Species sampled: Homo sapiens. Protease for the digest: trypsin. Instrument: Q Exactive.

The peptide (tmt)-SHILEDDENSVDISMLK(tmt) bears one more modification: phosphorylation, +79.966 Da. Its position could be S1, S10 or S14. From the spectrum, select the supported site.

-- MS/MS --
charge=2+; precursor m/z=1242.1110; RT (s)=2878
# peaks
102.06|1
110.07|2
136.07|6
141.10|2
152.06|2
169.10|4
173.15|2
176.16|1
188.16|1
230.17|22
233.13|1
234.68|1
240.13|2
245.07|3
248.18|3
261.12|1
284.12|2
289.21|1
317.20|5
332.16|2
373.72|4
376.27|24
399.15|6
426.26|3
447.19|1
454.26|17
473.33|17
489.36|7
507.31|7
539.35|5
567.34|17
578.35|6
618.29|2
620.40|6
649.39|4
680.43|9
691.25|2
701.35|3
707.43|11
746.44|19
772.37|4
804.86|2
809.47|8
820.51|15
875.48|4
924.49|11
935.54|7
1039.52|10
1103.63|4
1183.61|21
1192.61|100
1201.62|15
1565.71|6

With the modification at S10, the peptide reads (tmt)-SHILEDDENS(ph)VDISMLK(tmt). The site that agrees with y4 at 707.43, y5 at 820.51 and y6 at 935.54 is S10 and not S14. A modification at S10 accounts for b2 at 454.26, b3 at 567.34 and b6 at 924.49, whereas one at S1 does not.

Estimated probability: 0.99
Labelled peaks:
mz,ion
102.06,Imm-E
110.07,Imm-H
230.17,cleaved tag
245.07,int. ED
289.21,a1
317.20,b1
332.16,int. ISM
376.27,y1
426.26,a2
447.19,int. DISM
454.26,b2
489.36,y2
539.35,a3
567.34,b3
620.40,y3
680.43,b4
707.43,y4
809.47,b5
820.51,y5
924.49,b6
935.54,y6
1039.52,b7
1103.63,y8-H3PO4
1565.71,b12-H3PO4